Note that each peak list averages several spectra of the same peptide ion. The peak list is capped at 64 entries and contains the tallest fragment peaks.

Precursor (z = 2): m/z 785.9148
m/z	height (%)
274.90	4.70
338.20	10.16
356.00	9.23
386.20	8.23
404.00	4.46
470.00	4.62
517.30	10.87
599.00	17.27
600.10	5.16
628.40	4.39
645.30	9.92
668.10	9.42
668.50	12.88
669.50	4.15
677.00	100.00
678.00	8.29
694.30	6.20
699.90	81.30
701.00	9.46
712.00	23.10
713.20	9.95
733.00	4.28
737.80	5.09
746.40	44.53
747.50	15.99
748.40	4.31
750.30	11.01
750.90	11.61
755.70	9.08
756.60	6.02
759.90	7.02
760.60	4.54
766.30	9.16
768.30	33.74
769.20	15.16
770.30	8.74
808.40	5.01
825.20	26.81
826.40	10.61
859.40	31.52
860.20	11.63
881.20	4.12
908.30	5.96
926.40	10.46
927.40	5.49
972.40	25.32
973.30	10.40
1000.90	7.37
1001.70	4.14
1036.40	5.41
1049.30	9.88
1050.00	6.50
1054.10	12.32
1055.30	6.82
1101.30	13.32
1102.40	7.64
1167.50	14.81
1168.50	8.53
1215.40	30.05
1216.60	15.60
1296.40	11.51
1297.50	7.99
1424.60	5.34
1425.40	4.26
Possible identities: {"AFHNELLTQLEQK": 0.99}
Molecular formula: C70H111N19O22
Source protein: BAR/IMD domain-containing adapter protein 2 (Baiap2, Q6GMN2)
Position in protein: 96-108
Protein's organism: Rattus norvegicus
Residues the ladder does not order: none
Annotation:
y11++ 677.00
y6 746.40
y7 859.40
y10 1215.40
b7 825.20
y8 972.40
b6 712.00
b5 599.00
y6 isotope 747.50
y10 isotope 1216.60
b10 1167.50
y9 1101.30
b9 1054.10
b11 1296.40
y12++ 750.30
y4 517.30
b8 926.40
y8 isotope 973.30
y5 645.30
b3 356.00
b10 isotope 1168.50
b11 isotope 1297.50
y9 isotope 1102.40
b6-H2O 694.30
b8-H2O 908.30
b8 isotope 927.40
b9-H2O 1036.40
b12 1424.60
b5 isotope 600.10
y2 274.90
b4 470.00
y3 404.00
b12 isotope 1425.40

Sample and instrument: Derived from Rattus norvegicus. Fragmentation method: CID. Fragment tolerance: 0.5 m/z.